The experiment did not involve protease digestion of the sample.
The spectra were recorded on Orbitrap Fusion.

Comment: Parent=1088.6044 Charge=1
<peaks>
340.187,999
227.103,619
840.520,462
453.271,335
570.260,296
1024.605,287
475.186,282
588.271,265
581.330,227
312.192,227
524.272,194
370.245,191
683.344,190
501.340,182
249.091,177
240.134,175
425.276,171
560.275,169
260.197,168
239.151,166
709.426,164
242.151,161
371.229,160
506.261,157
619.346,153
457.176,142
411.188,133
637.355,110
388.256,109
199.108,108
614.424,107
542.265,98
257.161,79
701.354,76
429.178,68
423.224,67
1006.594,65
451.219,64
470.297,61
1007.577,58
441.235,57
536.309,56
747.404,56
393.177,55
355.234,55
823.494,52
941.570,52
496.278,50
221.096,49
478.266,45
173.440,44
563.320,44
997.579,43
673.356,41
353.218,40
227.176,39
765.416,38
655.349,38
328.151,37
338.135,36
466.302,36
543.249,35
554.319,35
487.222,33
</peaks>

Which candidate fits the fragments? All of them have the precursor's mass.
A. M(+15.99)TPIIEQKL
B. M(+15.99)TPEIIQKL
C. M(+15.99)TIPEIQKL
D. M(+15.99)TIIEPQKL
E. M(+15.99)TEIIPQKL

B fits best. Matched b and y ions by option: 6 for A, 10 for B, 8 for C, 6 for D and 6 for E.

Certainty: very strong
What each peak is: 221.10 = a(2), 249.09 = b(2), 260.20 = y(2), 328.15 = int. TPE, 340.19 = int. PEI, 355.23 = int. IIQ, 370.25 = y(3)-18, 388.26 = y(3), 411.19 = b(4)-64, 441.24 = int. TPEI, 453.27 = int. PEII, 457.18 = b(4)-18, 475.19 = b(4), 501.34 = y(4), 524.27 = b(5)-64, 560.28 = a(5), 570.26 = b(5)-18, 581.33 = int. PEIIQ, 588.27 = b(5), 614.42 = y(5), 637.36 = b(6)-64, 673.36 = a(6), 683.34 = b(6)-18, 701.35 = b(6), 709.43 = int. PEIIQK, 765.42 = b(7)-64, 823.49 = y(7)-17, 840.52 = y(7), 941.57 = y(8), 1024.61 = p-64